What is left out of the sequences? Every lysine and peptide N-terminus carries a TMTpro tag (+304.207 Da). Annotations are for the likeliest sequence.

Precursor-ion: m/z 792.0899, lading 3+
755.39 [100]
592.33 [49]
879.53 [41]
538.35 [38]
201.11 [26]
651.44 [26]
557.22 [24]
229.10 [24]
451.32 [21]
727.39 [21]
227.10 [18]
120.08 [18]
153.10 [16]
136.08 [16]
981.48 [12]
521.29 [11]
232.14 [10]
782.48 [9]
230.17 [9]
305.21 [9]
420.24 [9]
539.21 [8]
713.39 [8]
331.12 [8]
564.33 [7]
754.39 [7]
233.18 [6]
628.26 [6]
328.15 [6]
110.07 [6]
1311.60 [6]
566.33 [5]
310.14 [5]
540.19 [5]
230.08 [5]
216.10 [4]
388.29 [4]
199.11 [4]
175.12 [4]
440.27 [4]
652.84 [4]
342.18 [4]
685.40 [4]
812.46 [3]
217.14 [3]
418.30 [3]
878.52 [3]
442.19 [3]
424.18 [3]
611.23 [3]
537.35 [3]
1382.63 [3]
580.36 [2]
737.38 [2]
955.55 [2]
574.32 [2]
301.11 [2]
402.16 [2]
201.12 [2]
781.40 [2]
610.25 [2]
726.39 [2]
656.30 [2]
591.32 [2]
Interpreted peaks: y1+ = 451.32, y2+ = 538.35, y3+ = 651.44, y4+ = 782.48, y5+ = 879.53, y5++ = 440.27, b1+ = 420.24, b2+ = 521.29, b3+ = 592.33, b4+ = 755.39, b6+ = 981.48, b9+ = 1311.60, b10+ = 1382.63, b3-H2O+ = 574.32, b4-H2O+ = 737.38, a3+ = 564.33, a4+ = 727.39, PE-CO internal = 199.11, PM-CO internal = 201.11, IS internal = 201.12, TN internal = 216.10, PE internal = 227.10, PM internal = 229.10, ND internal = 230.08, NDA internal = 301.11, PET-H2O internal = 310.14, PET internal = 328.15, TND internal = 331.12, IPM internal = 342.18, TNDA internal = 402.16, PETN internal = 442.19, PETND internal = 557.22, PETNDA internal = 628.26, imm. Y = 136.08, whole tag = 305.21
Best match: DTAYPETNDAIPMISK (almost certain, 99%)
Elemental formula: C92[13C]14H170N20[15N]4O34S; Monoisotopic mass: 2373.2383 Da; Error: +4.0 ppm; Cleavages seen: 12 of 15; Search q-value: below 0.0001; From protein: Structural maintenance of chromosomes protein 3 (SMC3, Q9UQE7); Residues: 597-612; Species: Homo sapiens; Neutral mass: 2373.248 Da

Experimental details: Sample origin: Homo sapiens. The sample: strain: LNCaP; material: nuclear lysate. Proteins were subjected to digestion with trypsin. The instrument in this experiment was Orbitrap Exploris 480; ions were fragmented by HCD.